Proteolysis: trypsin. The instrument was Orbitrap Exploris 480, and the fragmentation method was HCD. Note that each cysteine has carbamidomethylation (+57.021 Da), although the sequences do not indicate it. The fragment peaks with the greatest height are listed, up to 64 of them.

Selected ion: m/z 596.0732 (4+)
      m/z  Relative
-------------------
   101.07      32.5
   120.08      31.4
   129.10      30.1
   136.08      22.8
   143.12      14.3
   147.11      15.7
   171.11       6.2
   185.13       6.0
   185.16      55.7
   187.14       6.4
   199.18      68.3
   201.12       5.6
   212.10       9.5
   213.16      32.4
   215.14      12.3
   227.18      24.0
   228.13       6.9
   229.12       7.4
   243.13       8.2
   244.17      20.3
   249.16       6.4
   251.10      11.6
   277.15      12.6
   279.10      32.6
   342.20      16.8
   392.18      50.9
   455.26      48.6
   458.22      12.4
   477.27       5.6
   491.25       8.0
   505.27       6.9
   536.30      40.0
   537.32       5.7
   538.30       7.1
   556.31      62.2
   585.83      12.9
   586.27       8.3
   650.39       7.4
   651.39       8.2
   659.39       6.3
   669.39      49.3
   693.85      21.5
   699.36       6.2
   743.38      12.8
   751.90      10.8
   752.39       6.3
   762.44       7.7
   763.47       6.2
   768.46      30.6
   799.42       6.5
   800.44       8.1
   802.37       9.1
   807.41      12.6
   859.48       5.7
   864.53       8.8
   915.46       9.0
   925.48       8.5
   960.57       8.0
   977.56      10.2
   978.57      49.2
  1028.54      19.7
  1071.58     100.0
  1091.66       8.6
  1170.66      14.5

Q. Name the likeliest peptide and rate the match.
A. GIKDWSDLIKDDVQVITPNPK
ID confidence: 0.99

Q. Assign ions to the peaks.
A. 101.07 immonium Q, 129.10 y1-H2O+, 143.12 a2+, 147.11 y1+, 171.11 b2+, 228.13 y4++, 244.17 y2+, 455.26 y4+, 458.22 int KDDV, 538.30 y5-H2O+, 556.31 y5+, 669.39 y6+, 693.85 b12++, 743.38 b13++, 768.46 y7+, 802.37 b7+, 807.41 b14++, 915.46 b8+, 978.57 y9-NH3+, 1028.54 b9+
Looks chimeric with: LLDYIVPDTVHVLYK (3+, m/z 596.67): 227.18 b2+, 342.20 b3+, 505.27 b4+, 659.39 y5+, 1071.58 y9+, 1170.66 y10+